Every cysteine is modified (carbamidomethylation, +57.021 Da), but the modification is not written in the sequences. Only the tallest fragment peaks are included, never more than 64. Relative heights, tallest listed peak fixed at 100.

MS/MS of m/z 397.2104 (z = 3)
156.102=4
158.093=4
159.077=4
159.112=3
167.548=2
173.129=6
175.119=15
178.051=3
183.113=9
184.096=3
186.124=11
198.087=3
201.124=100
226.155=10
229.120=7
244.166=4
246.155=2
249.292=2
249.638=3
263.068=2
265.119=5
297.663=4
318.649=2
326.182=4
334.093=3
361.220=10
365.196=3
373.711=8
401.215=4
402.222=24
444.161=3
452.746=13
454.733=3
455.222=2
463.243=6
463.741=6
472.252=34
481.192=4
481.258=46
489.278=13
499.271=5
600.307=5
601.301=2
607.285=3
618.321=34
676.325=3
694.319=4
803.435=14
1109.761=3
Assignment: DLGTGKEQSVR (0.99)
Mods: none
Mass error: -0.4 ppm
Bonds covered: 8 of 10
Residues the ladder does not order: D1-L2, S9-V10
Identified fragments:
156.102=4 [?]
158.093=4 [y1-NH3]
159.077=4 [GT internal]
159.112=3 [?]
167.548=2 [?]
173.129=6 [?]
175.119=15 [y1]
178.051=3 [?]
183.113=9 [?]
184.096=3 [?]
186.124=11 [GK internal]
198.087=3 [?]
201.124=100 [a2]
226.155=10 [?]
229.120=7 [b2]
244.166=4 [?]
246.155=2 [?]
249.292=2 [?]
249.638=3 [?]
263.068=2 [?]
265.119=5 [?]
297.663=4 [?]
318.649=2 [?]
326.182=4 [?]
334.093=3 [?]
361.220=10 [y3]
365.196=3 [y6-NH3^2+]
373.711=8 [y6^2+]
401.215=4 [?]
402.222=24 [y7^2+]
444.161=3 [?]
452.746=13 [y8^2+]
454.733=3 [?]
455.222=2 [?]
463.243=6 [?]
463.741=6 [?]
472.252=34 [y4-NH3]
481.192=4 [?]
481.258=46 [y9^2+]
489.278=13 [y4]
499.271=5 [?]
600.307=5 [y5-H2O]
601.301=2 [?]
607.285=3 [?]
618.321=34 [y5]
676.325=3 [?]
694.319=4 [?]
803.435=14 [y7]
1109.761=3 [?]

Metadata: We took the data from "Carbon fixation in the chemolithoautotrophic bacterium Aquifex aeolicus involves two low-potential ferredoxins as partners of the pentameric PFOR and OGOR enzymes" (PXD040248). The sample under study is from Aquifex aeolicus. Sample conditions: strain: VF5; material: cells; medium: SME mineral medium with H2/CO2 and thiosulfate; time: late exponential phase; extract: soluble fraction. The peptides result from digestion with trypsin. Spectra were acquired by HCD fragmentation; the instrument was Q Exactive.